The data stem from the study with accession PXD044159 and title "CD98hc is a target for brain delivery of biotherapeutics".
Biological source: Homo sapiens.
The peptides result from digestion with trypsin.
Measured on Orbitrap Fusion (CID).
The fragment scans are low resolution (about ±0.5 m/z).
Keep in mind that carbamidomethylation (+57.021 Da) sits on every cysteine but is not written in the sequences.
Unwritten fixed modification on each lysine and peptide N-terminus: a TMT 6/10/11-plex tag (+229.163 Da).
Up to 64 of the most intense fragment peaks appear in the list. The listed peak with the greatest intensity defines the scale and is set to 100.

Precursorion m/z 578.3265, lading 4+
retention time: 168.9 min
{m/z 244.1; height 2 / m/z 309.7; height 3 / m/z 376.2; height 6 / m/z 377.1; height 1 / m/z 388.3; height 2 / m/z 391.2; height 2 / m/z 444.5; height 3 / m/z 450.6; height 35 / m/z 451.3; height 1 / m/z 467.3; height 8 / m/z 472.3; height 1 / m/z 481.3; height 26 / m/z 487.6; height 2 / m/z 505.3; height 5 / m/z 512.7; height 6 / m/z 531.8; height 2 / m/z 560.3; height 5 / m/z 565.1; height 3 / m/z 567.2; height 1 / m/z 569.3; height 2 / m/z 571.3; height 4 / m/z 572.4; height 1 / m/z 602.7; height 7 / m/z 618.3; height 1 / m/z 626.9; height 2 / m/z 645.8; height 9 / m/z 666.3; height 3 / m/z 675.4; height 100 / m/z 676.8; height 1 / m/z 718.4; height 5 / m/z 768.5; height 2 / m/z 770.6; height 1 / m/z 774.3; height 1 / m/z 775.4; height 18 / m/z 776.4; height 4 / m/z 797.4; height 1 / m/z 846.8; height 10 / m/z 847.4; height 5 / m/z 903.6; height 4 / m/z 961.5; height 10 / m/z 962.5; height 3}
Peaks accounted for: y1 +K 376.2, y2 +E 505.3, y3++ +L 309.7, y8++ 569.3, y10++ +PD 675.4, y10+++ 450.6, b3 +VLE 571.3, b4 +F 718.4, b5 +G 775.4, b6 +W 961.5, b6++ 481.3, b13++ 846.8, b14++ +L 903.6, y8-H2O++ 560.3, y10-H2O++ 666.3, y1 iso1 377.1, b3 iso1 572.4, b5 iso1 776.4, b6 iso1 962.5
Possible peptides: {"VLEFGWPDLHTPALEK": 0.99}
Mods: only the fixed ones | Formula: C104[13C]8H170N22[15N]2O28 | Calculated mass: 2309.2825 Da | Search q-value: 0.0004 | Organism: Homo sapiens | Neutral mass: 2309.277 Da | Residues the ladder does not order: V1-E3, P7-D8, L9-A13